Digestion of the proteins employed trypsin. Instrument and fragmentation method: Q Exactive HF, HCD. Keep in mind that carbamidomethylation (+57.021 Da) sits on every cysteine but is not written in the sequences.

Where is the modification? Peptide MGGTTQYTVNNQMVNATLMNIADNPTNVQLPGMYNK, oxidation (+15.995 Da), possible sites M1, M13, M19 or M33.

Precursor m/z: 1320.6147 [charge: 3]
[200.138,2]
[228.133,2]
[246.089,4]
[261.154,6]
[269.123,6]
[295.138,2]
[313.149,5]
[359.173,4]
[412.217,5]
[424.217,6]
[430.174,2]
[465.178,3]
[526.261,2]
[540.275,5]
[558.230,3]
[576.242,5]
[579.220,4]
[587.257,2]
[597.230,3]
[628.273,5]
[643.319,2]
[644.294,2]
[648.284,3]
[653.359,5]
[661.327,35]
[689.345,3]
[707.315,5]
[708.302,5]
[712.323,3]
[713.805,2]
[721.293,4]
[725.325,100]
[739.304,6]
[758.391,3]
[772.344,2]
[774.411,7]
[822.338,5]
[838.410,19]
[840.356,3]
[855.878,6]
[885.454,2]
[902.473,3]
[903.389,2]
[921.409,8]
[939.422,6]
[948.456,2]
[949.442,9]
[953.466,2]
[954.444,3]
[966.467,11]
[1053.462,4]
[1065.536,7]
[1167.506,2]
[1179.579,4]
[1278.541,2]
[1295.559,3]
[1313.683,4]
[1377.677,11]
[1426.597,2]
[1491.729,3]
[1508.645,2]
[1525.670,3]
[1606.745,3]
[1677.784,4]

Compatible with y6 at 725.325, y7 at 838.410 and y12 at 1377.677: M33. Not compatible: M19. y6 at 725.325, y7 at 838.410 and y12 at 1377.677 can be explained by M33 but not by M13. M33, not M1, is consistent with y6 at 725.325, y7 at 838.410 and y12 at 1377.677. MGGTTQYTVNNQMVNATLMNIADNPTNVQLPGM(+15.99)YNK, modified at M33.

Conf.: 99%
Peak assignments: y2 (261.15) | y3 (424.22) | y5 (628.27) | y6 (725.33) | y7 (838.41) | y8 (966.47) | y9 (1065.54) | y10 (1179.58) | y12 (1377.68) | y12^2+ (689.35) | y13 (1491.73) | y14 (1606.75) | y15 (1677.78) | b3 (246.09) | b6 (576.24) | b7 (739.30) | b8 (840.36) | b9 (939.42) | b10 (1053.46) | b11 (1167.51) | b12 (1295.56) | b13 (1426.60) | b14 (1525.67) | y6-64 (661.33) | y6-17 (708.30) | y7-64 (774.41) | y8-64 (902.47) | y8-17 (949.44) | y12-64 (1313.68) | b5-18 (430.17) | b6-18 (558.23) | b7-18 (721.29) | b8-18 (822.34) | b9-18 (921.41) | b12-17 (1278.54) | b14-17 (1508.65) | int NI-28 (200.14) | int NI (228.13) | int NPT-18 (295.14) | int NPT (313.15) | int QMV (359.17) | int PTNV (412.22) | int PGM(+15.99)Y (465.18) | int PTNVQ (540.28) | int PGM(+15.99)YN (579.22) | int PTNVQL (653.36)